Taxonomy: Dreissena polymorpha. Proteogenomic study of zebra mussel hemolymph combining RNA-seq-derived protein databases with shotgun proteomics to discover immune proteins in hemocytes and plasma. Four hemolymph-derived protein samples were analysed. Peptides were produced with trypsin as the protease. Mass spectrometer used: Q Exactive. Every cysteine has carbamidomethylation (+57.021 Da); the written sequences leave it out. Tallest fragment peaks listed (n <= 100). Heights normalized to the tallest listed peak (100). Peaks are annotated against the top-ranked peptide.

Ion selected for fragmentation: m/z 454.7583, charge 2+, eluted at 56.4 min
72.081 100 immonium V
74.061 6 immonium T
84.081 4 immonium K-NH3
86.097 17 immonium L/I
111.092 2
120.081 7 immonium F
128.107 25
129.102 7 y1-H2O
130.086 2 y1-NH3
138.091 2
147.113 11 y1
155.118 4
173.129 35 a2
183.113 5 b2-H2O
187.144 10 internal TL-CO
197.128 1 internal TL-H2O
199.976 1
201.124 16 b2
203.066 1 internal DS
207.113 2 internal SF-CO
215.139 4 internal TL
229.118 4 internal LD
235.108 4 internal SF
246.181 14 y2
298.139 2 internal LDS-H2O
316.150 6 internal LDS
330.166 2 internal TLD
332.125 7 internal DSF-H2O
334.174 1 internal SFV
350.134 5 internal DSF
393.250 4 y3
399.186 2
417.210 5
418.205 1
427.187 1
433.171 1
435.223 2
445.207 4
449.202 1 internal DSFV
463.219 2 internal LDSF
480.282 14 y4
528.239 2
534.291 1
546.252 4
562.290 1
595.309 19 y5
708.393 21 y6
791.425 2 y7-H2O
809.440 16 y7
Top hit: VTLDSFVK
Conf.: confident, 99%
Next best: -
Modified residues: none
Formula: C42H69N9O13
Precursor mass error: +0.6 ppm
Share of listed intensity explained: 86%
Cleavages seen: 7 of 7
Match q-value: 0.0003
Source protein: Uncharacterized protein (DPMN_108189, A0A9D4QKP6)
Taxon: Dreissena polymorpha
Neutral mass: 907.502 Da
Order taken from the database: none